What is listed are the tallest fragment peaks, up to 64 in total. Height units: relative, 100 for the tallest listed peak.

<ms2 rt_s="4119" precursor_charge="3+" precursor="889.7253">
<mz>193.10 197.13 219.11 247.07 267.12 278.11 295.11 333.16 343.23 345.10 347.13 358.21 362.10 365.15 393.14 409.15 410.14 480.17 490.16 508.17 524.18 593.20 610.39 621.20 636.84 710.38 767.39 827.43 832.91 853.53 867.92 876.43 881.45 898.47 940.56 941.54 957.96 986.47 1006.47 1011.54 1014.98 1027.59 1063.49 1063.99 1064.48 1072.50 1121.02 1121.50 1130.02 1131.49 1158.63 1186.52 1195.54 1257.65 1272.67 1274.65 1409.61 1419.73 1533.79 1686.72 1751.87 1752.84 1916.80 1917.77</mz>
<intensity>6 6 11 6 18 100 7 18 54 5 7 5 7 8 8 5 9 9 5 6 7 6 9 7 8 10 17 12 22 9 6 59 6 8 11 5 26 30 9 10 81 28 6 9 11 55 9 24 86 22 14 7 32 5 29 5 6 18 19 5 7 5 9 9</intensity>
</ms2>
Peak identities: {"y3+": 343.23, "y6+": 610.39, "y8+": 853.53, "y9+": 940.56, "y10+": 1027.59, "y11+": 1158.63, "y12+": 1272.67, "y12++": 636.84, "y13+": 1419.73, "y13++": 710.38, "y14+": 1533.79, "y14++": 767.39, "y15++": 832.91, "y16+": 1751.87, "y16++": 876.43, "y17++": 957.96, "y18++": 986.47, "y19++": 1014.98, "y20++": 1072.50, "y21++": 1130.02, "y22++": 1195.54, "b3+": 278.11, "b4+": 409.15, "b5+": 524.18, "y16-NH3++": 867.92, "y19-NH3++": 1006.47, "y20-H2O++": 1063.49, "y20-NH3++": 1063.99, "y21-H2O++": 1121.02, "y21-NH3++": 1121.50, "y22-H2O++": 1186.52, "b6-H2O+": 621.20, "int(PV)": 197.13, "int(MD)": 247.07, "int(YM-CO)": 267.12, "int(YM)": 295.11, "int(DDGG)": 345.10, "int(MDD)": 362.10, "int(GGYS)": 365.15, "int(DGGY)": 393.14, "int(YMD)": 410.14}
Interpretation: GGYMDDGGYSMNFNMSSSRGPLPVK
How sure: near certain
Theoretical neutral mass: 2666.1563 Da | Mass error: -0.9 ppm | Cleavages seen: 17 of 24 | Observed mass: 2666.154 Da | Order not fixed by the main ion series: G1-Y3, S18-R19, G20-L22, P23-K25

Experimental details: This one is from Mus musculus. The enzyme used for digestion was trypsin. Instrument: Q Exactive HF-X, HCD.